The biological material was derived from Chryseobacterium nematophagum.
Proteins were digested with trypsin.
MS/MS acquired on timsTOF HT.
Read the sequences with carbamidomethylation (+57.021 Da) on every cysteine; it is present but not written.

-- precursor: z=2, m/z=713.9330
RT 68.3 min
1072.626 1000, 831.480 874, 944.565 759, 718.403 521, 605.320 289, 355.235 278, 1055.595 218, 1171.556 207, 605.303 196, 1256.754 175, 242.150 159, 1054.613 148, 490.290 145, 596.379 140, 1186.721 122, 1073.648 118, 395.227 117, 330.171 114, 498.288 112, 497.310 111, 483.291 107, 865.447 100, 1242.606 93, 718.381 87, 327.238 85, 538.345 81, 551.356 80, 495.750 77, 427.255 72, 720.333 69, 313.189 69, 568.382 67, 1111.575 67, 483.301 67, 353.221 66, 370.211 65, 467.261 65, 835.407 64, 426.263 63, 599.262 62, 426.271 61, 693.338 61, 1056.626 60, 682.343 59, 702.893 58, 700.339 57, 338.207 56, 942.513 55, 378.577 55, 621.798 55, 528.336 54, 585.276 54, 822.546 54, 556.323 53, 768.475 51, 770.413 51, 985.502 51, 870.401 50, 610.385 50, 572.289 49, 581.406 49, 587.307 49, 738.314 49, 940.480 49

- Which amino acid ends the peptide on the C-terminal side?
  K (lysine).

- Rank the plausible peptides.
  VAAIQIIIDTLEK (high)

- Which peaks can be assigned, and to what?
  b3 242.150; internal AIQ 313.189; a4 327.238; b4 355.235; internal AIQI 426.271; b5 483.291; y4 490.290; a6 568.382; y5-H2O 587.307; b6 596.379; y5 605.320; y6 718.403; b8 822.546; y7 831.480; y8 944.565; y9-H2O 1054.613; y9-NH3 1055.595; y9 1072.626; y11 1256.754